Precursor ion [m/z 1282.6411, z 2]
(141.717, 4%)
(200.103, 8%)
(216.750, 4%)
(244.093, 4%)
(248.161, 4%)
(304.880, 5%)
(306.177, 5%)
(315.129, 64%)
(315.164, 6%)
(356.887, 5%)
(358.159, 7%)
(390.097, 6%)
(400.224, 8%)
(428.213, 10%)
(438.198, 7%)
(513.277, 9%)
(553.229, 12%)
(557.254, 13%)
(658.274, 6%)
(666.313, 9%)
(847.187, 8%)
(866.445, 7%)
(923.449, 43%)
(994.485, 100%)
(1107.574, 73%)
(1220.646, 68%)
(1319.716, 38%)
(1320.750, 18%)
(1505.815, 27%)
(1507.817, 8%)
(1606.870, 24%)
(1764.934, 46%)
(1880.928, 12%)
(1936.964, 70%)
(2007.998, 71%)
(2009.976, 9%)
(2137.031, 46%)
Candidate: AQDIEAGDGTTSVVIIAGSLLDSCTK (99%)
Monoisotopic mass: 2563.2687 Da | Mass error: -0.4 ppm | Intensity explained: 87% | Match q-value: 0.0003 | From protein: T-complex protein 1 subunit delta (CCT4, P50991) | Protein's organism: Homo sapiens
Matched peaks: 200.10 -> b2+ | 244.09 -> internal-QD | 248.16 -> y2+ | 315.13 -> b3+ | 358.16 -> internal-DIE | 428.21 -> b4+ | 438.20 -> y4+ | 553.23 -> y5+ | 557.25 -> b5+ | 666.31 -> y6+ | 923.45 -> y9+ | 994.49 -> y10+ | 1107.57 -> y11+ | 1220.65 -> y12+ | 1319.72 -> y13+ | 1505.82 -> y15+ | 1606.87 -> y16+ | 1764.93 -> y18+ | 1880.93 -> b20-H2O+ | 1936.96 -> y20+ | 2008.00 -> y21+ | 2137.03 -> y22+

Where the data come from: Taxonomy: Homo sapiens. Recorded for this sample: strain: HCT116; material: cells; treatment: doxorubicin and biotin; dose: doxorubicin 1 µM; biotin 50 µM; time: 24 h; medium: McCoy's 5A with dialyzed FBS; extract: streptavidin enrichment of biotinylated proteins. Digestion was done with trypsin. Acquisition instrument: Q Exactive. The software merged each recognised isotope cluster into one peak at charge 1.